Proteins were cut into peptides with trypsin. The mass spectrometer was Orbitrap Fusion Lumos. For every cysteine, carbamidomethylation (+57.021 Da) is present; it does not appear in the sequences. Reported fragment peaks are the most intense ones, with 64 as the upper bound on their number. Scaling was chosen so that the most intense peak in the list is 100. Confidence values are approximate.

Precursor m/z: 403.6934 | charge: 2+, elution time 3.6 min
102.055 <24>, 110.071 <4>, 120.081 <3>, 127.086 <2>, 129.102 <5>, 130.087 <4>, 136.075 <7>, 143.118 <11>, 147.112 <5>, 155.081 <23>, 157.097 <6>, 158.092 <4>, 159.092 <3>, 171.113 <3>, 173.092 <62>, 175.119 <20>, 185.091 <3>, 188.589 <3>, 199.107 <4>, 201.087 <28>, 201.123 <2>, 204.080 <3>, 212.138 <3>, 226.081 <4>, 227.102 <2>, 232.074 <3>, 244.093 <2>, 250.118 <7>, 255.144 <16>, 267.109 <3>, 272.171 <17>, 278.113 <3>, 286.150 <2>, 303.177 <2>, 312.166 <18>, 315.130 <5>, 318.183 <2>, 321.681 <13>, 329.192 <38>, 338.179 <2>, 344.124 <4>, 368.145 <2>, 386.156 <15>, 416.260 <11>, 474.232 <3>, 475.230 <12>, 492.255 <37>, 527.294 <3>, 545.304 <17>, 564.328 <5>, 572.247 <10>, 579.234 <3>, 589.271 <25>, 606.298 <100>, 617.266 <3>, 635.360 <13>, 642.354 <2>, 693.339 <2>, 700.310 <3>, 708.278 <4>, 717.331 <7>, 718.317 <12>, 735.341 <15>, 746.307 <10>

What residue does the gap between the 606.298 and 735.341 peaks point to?
Measured gap 129.043 versus residue mass 129.043: a match to glutamate (E).

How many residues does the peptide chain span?
Length: 7 residues.

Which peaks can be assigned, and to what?
102.055 (immonium E), 127.086 (internal-GP-CO), 136.075 (immonium Y), 155.081 (internal-GP), 158.092 (y1-NH3), 173.092 (a2), 175.119 (y1), 201.087 (b2), 226.081 (internal-EN-H2O), 244.093 (internal-EN), 250.118 (internal-NY-CO), 255.144 (y2-NH3), 272.171 (y2), 278.113 (internal-NY), 312.166 (y3-NH3), 315.130 (b3), 329.192 (y3), 475.230 (y4-NH3), 492.255 (y4), 589.271 (y5-NH3), 606.298 (y5), 717.331 (y6-H2O), 718.317 (y6-NH3), 735.341 (y6)

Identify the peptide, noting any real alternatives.
AENYGPR (0.99)

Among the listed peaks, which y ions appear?
y1, y2, y3, y4, y5 and y6.

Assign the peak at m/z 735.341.
m/z 735.341 = y6; the last 6 residues (ENYGPR), charge 1+.